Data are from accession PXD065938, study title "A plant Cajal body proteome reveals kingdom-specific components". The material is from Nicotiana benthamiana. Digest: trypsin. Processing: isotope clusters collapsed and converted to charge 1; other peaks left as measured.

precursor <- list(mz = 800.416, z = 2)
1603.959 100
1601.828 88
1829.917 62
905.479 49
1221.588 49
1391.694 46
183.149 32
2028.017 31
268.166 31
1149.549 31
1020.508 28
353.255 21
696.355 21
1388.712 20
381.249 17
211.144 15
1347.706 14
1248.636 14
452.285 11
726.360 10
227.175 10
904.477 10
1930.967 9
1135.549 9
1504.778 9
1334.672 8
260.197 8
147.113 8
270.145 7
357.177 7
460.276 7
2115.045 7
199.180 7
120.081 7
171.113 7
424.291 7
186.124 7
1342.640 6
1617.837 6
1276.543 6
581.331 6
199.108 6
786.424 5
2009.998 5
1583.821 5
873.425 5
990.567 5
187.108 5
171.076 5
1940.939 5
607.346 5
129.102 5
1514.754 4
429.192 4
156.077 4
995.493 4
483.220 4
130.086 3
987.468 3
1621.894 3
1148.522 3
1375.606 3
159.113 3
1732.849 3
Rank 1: PLGLAEDPEAFAELK (99%)
PTMs: none
Formula: C73H114N16O24
Calculated mass: 1598.8192 Da
Intensity explained: 22%
Bonds covered: 10 of 14
Stretches of unproven order: P1-L2, P8-A10, A12-E13
Identified fragments: 183.15 is a2+; 268.17 is b3+; 353.26 is a4+; 696.36 is b7+; 381.25 is b4+; 211.14 is b2+; 452.29 is b5+; 904.48 is y8+; 260.20 is y2+; 147.11 is y1+; 460.28 is y4+; 120.08 is imm(F); 424.29 is a5+; 581.33 is b6+; 607.35 is y5+; 129.10 is y1-H2O+; 130.09 is y1-NH3+